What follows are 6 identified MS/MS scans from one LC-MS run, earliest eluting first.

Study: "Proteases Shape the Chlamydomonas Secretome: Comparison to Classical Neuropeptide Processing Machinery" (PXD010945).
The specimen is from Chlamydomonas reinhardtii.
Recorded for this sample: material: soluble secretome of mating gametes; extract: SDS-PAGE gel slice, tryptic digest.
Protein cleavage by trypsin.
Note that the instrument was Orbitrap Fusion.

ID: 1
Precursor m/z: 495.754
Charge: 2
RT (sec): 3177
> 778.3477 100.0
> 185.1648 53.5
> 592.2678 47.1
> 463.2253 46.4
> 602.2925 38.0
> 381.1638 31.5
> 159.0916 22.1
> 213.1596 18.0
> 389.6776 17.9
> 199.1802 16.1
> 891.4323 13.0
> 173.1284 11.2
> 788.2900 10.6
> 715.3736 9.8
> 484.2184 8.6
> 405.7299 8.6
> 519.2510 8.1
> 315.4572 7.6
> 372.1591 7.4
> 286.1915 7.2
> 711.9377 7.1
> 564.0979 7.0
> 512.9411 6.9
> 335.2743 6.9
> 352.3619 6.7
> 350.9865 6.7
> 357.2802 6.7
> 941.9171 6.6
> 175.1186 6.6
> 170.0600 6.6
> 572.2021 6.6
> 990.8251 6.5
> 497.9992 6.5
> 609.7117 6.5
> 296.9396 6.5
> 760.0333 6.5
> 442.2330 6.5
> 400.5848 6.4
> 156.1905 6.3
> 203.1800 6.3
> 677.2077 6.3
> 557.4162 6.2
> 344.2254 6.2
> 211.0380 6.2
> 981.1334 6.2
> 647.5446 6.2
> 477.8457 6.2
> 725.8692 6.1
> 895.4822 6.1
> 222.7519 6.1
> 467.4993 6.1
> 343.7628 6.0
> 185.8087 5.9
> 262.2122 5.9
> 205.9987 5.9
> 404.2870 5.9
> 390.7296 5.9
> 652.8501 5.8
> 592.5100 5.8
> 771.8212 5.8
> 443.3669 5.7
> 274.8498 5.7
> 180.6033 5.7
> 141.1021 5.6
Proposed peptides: {"VLWESSGGR": 0.99}
Calculated monoisotopic mass: 989.4930 Da
Bond coverage: 5 of 8
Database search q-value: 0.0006
Stretches of unproven order: S5-G8
Labelled peaks: immonium W = 159.0916, y1 = 175.1186, a2 = 185.1648, b2 = 213.1596, y7-NH3^2 = 381.1638, y7^2 = 389.6776, y5 = 463.2253, y6 = 592.2678, y7 = 778.3477, y8 = 891.4323

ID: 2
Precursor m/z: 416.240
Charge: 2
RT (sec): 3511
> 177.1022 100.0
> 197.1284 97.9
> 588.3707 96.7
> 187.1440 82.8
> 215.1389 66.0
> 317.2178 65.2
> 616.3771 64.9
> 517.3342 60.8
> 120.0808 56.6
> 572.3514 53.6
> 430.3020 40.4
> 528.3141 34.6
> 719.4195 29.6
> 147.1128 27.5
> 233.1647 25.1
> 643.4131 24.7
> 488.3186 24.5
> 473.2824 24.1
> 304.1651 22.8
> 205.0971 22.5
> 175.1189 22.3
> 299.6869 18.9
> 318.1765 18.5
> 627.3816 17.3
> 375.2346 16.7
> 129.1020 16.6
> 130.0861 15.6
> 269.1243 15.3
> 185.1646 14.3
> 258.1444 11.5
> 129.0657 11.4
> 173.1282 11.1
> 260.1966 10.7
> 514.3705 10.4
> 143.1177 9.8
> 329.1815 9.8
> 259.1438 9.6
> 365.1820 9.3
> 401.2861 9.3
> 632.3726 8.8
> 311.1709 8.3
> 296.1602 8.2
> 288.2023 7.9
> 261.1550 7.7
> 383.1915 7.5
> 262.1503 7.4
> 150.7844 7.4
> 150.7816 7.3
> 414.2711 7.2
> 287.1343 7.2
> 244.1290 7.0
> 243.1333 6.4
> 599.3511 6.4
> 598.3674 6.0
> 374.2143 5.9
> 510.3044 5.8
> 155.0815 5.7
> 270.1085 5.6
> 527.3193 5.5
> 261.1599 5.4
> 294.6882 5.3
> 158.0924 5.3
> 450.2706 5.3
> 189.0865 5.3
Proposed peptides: {"GFVIPGNK": 0.90}
Calculated monoisotopic mass: 830.4650 Da
Bond coverage: 5 of 7
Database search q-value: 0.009
Stretches of unproven order: G1-F2, I4-P5
Labelled peaks: immonium F = 120.0808, y1-H2O = 129.1020, y1-NH3 = 130.0861, y1 = 147.1128, a2 = 177.1022, b2 = 205.0971, y2-NH3 = 244.1290, y2 = 261.1550, PGN internal = 269.1243, b3 = 304.1651, y3 = 318.1765, y5 = 528.3141, y6 = 627.3816

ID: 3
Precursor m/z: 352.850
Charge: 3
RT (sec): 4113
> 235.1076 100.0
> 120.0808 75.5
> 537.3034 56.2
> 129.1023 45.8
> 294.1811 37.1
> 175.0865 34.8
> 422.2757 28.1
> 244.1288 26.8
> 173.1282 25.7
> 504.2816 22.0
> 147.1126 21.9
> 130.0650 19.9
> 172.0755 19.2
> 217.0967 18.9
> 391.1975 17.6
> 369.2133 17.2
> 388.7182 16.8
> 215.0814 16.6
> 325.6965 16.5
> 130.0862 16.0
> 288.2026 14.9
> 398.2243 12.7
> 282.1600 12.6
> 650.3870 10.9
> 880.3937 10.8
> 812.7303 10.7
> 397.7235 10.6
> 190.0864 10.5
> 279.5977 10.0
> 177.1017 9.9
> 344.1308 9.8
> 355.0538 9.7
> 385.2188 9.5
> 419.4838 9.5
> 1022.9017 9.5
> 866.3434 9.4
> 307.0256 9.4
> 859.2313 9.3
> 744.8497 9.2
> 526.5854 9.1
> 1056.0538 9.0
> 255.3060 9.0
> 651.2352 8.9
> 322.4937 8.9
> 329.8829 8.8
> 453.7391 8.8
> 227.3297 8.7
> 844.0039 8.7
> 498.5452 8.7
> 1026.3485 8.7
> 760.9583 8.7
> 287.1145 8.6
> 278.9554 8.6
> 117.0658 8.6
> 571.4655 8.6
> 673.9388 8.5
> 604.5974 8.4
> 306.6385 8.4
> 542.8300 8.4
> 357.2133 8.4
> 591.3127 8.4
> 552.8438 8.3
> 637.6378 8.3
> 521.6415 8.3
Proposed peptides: {"DFGSLDKFK": 0.99}
Calculated monoisotopic mass: 1055.5288 Da
Bond coverage: 7 of 8
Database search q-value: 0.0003
Stretches of unproven order: D1-F2
Labelled peaks: immonium F = 120.0808, y1-H2O = 129.1023, y1-NH3 = 130.0862, y1 = 147.1126, a2 = 235.1076, y2 = 294.1811, y5^2 = 325.6965, LDK internal = 357.2133, y6^2 = 369.2133, y7-H2O^2 = 388.7182, DKF internal = 391.1975, y7^2 = 397.7235, y3 = 422.2757, LDKF internal = 504.2816, y4 = 537.3034, y5 = 650.3870

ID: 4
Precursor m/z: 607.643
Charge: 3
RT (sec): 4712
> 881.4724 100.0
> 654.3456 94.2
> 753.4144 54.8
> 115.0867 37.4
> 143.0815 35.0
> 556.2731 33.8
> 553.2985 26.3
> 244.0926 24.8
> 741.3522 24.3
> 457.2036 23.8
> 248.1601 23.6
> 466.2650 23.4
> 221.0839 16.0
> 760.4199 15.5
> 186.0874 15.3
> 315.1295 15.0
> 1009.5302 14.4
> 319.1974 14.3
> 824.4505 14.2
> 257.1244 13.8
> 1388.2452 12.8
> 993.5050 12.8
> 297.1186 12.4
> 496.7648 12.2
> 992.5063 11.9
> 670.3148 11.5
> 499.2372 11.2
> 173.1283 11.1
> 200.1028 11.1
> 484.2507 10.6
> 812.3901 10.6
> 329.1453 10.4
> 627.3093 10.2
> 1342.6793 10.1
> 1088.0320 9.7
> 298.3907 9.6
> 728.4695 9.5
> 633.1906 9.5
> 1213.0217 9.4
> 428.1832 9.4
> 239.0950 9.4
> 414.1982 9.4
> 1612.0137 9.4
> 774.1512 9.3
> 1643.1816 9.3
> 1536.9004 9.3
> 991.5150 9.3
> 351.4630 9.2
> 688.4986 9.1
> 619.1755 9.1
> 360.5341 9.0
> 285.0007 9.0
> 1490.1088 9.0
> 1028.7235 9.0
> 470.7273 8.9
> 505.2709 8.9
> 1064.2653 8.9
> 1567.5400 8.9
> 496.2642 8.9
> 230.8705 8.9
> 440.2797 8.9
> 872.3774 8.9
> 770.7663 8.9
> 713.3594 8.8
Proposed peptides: {"AAADGAVANAQGAVTSFATK": 0.99}
Calculated monoisotopic mass: 1819.9064 Da
Bond coverage: 15 of 19
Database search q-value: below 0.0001
Stretches of unproven order: A3-D4, G5-A6, T19-K20
Labelled peaks: a2 = 115.0867, b2 = 143.0815, AN internal = 186.0874, AQ internal = 200.1028, ADG internal = 244.0926, y2 = 248.1601, ANA internal = 257.1244, AADG internal = 315.1295, y3 = 319.1974, b4 = 329.1453, b6 = 457.2036, y4 = 466.2650, y10-H2O^2 = 496.2642, y10^2 = 505.2709, y5 = 553.2985, b7 = 556.2731, b8 = 627.3093, y6 = 654.3456, a9 = 713.3594, b9 = 741.3522, y7 = 753.4144, b10 = 812.3901, y8 = 824.4505, y9 = 881.4724, y10-H2O = 991.5150, y10-NH3 = 992.5063, y10-NH3+i = 993.5050, y10 = 1009.5302

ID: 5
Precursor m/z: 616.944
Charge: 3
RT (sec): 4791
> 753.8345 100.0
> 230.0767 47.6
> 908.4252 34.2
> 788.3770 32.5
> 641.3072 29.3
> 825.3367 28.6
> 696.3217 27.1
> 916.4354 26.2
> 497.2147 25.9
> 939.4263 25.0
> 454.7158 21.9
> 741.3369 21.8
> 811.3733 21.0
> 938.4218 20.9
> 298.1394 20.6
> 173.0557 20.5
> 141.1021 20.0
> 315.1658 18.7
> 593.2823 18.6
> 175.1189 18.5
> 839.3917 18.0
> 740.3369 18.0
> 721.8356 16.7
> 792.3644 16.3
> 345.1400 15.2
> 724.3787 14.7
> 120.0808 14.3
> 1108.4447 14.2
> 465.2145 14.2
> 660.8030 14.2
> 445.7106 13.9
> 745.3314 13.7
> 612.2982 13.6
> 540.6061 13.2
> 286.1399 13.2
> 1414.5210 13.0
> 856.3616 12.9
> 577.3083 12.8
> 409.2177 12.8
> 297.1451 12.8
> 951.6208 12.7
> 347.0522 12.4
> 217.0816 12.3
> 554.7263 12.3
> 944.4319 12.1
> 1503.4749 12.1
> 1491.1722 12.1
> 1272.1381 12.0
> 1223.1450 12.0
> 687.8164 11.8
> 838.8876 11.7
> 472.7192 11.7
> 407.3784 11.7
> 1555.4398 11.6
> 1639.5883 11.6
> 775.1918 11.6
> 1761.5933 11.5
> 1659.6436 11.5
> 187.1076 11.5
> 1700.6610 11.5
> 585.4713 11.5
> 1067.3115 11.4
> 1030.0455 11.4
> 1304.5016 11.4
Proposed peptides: {"DGGIDAVIDHDGGFM[+15.9949]ASR": 0.99}
Calculated monoisotopic mass: 1847.8108 Da
Bond coverage: 10 of 17
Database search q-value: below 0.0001
Stretches of unproven order: D1-G2, V7-I8, G12-S17
Labelled peaks: immonium F = 120.0808, b2 = 173.0557, y1 = 175.1189, b3 = 230.0767, GID internal = 286.1399, y9-CH4SO^2 = 465.2145, y9^2 = 497.2147, y10^2 = 554.7263, y12^2 = 660.8030, y13^2 = 696.3217, y14-CH4SO^2 = 721.8356, y7 = 741.3369, y14^2 = 753.8345, y8-CH4SO = 792.3644, y16^2 = 838.8876, y16^2+i = 839.3917, y8 = 856.3616, y10 = 1108.4447

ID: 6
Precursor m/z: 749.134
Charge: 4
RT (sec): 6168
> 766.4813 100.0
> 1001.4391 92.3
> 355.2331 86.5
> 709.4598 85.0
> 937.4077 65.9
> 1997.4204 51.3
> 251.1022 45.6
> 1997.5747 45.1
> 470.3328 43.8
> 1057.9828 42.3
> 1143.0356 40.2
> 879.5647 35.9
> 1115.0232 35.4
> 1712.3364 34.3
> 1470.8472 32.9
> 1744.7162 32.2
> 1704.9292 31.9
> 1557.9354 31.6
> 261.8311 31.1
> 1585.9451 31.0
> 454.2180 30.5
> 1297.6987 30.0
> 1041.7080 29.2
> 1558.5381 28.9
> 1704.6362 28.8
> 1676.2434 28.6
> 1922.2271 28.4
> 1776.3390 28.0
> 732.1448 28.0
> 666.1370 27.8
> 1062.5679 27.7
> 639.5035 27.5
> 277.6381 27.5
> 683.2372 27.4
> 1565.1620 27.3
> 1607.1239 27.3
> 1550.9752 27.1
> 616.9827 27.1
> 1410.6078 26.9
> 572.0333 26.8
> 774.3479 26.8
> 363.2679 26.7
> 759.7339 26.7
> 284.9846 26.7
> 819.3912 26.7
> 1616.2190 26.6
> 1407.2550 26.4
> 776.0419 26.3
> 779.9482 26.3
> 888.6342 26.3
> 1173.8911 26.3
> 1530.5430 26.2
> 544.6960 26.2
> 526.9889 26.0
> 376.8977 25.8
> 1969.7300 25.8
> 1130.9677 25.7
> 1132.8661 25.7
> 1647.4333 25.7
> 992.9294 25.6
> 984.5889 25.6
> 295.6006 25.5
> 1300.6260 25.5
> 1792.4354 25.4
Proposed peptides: {"DYYLHTSQWTDTHPQQLLGPAAPIIK": 0.90}
Calculated monoisotopic mass: 2992.5083 Da
Bond coverage: 6 of 25
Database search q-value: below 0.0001
Stretches of unproven order: D1-Q15, P20-A22, P23-K26
Labelled peaks: a2 = 251.1022, y7^2 = 355.2331, y4 = 470.3328, y7 = 709.4598, y8 = 766.4813, y9 = 879.5647, b15^2 = 937.4077, b16-NH3^2 = 992.9294, b16^2 = 1001.4391, b17^2 = 1057.9828, b19^2 = 1143.0356